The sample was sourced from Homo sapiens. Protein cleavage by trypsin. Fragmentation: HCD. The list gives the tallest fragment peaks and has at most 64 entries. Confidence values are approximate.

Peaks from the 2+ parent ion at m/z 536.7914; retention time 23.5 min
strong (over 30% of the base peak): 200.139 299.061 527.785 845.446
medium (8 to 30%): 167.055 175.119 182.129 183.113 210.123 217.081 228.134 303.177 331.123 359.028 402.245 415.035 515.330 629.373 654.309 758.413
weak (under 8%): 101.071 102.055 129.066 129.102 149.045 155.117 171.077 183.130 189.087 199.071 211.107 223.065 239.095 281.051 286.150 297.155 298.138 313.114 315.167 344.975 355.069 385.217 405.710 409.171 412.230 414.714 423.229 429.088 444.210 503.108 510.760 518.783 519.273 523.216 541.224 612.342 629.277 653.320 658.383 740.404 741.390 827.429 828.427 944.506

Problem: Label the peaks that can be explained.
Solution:
- 175.12: y1 +R
- 303.18: y2 +Q
- 402.25: y3 +V
- 515.33: y4 +L
- 629.37: y5 +N
- 758.41: y6 +E
- 845.45: y7 +S
- 423.23: y7²⁺
- 944.51: y8 +V
- 228.13: b2 +QV
- 315.17: b3 +S
- 444.21: b4 +E
- 286.15: y2-NH3
- 385.22: y3-NH3
- 612.34: y5-NH3
- 740.40: y6-H2O
- 741.39: y6-NH3
- 827.43: y7-H2O
- 828.43: y7-NH3
- 414.71: y7-NH3²⁺
- 210.12: b2-H2O
- 211.11: b2-NH3
- 297.16: b3-H2O
- 298.14: b3-NH3
- 541.22: b5-NH3
- 653.32: b6-H2O
- 654.31: b6-NH3
- 101.07: a1
- 200.14: a2
- 527.79: parent-H2O²⁺
- 189.09: internal SE-CO
- 199.07: internal SE-H2O
- 217.08: internal SE
- 313.11: internal SEN-H2O
- 331.12: internal SEN
- 102.06: E immonium

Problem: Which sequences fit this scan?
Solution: QVSENLVQR - 99%

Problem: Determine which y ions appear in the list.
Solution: y1, y2, y3, y4, y5, y6, y7 and y8.